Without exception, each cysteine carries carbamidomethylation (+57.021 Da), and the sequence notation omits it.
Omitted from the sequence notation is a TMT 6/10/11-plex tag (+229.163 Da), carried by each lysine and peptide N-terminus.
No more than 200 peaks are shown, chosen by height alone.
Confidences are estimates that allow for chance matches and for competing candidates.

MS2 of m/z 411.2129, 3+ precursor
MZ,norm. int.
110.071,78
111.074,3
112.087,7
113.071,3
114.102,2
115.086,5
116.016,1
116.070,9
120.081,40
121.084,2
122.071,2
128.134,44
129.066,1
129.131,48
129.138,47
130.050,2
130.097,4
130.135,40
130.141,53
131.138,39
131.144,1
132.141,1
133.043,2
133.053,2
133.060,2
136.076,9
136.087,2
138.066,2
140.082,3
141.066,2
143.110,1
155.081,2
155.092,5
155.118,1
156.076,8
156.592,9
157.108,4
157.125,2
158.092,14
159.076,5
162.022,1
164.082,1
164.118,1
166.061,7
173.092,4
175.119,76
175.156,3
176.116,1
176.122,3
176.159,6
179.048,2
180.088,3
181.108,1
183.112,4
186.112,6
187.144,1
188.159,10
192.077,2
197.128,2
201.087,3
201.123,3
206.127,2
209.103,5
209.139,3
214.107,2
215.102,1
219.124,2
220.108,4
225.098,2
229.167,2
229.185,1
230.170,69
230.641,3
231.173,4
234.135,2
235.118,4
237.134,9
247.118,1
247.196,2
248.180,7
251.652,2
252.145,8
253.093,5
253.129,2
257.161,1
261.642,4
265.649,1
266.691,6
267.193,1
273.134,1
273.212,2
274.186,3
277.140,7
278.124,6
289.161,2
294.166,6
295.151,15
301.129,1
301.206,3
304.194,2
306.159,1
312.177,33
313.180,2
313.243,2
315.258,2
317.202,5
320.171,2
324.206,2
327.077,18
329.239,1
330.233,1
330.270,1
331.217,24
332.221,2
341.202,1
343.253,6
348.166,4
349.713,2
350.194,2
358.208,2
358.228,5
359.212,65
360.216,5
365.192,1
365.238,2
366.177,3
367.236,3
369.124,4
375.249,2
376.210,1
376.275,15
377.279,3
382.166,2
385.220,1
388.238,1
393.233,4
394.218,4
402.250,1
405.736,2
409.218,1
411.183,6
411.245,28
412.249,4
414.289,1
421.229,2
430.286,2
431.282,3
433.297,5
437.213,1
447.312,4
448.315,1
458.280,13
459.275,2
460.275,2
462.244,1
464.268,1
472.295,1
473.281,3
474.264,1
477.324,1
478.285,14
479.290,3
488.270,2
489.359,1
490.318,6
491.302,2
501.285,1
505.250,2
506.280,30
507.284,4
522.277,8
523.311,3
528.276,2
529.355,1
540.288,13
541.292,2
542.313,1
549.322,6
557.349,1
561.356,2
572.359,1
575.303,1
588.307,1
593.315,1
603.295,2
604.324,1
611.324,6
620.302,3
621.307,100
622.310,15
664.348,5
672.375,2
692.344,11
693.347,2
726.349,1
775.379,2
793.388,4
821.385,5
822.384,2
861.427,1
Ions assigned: 175.12 y1 +R, 312.18 y2 +H, 156.59 y2²⁺, 206.13 y3²⁺ +V, 540.29 y4 +E, 611.32 y5 +A, 726.35 y6 +N[+0.9840], 437.21 y7²⁺ +F, 359.21 b1 +E, 506.28 b2 +F, 621.31 b3 +N[+0.9840], 692.34 b4 +A, 821.39 b5 +E, 157.11 y1-H2O, 158.09 y1-NH3, 294.17 y2-H2O, 295.15 y2-NH3, 393.23 y3-H2O, 394.22 y3-NH3, 522.28 y4-H2O, 261.64 y4-H2O²⁺, 488.27 b2-H2O, 603.30 b3-H2O, 331.22 a1, 478.29 a2, 593.32 a3, 664.35 a4, 793.39 a5, 173.09 internal AE-CO, 201.09 internal AE, 209.14 internal VH-CO, 237.13 internal VH, 348.17 internal EVH-H2O, 366.18 internal EVH, 110.07 imm. H, 112.09 imm. R-NH3, 120.08 imm. F, 230.17 cleaved tag, 128.13 tag reporter, 129.13 tag reporter, 129.14 tag reporter, 130.14 tag reporter, 130.14 tag reporter, 131.14 tag reporter, 131.14 tag reporter, 111.07 imm. H 13C, 121.08 imm. F 13C, 132.14 tag reporter 13C, 176.12 y1 13C, 231.17 cleaved tag 13C, 313.18 y2 13C, 332.22 a1 13C, 360.22 b1 13C, 479.29 a2 13C, 507.28 b2 13C, 541.29 y4 13C, 622.31 b3 13C, 693.35 b4 13C, 822.38 b5 13C
Candidates, best first: {"EFN[+0.9840]AEVHR": "99%"}
Mods: deamidation on N3; Chemical formula: C51[13C]4H83N14[15N]O17; Calculated monoisotopic mass: 1230.6196 Da; Precursor error: -2.2 ppm; Backbone bonds with an ion: 7 of 7; Protein match: Large ribosomal subunit protein uL18 (RPL5, P46777); Precursor neutral mass: 1230.617 Da; Order not shown by the fragments: none

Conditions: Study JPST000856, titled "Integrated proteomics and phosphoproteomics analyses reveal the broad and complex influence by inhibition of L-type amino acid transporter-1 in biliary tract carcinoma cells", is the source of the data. The sample comes from Homo sapiens. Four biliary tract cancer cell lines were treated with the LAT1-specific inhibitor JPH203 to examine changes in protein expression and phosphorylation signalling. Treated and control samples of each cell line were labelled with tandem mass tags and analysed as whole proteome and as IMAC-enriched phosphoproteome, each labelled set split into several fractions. Recorded for this sample: strain: KKU-213; material: biliary tract cancer cells; extract: whole proteome. Digest: trypsin. The spectra were recorded on Q Exactive.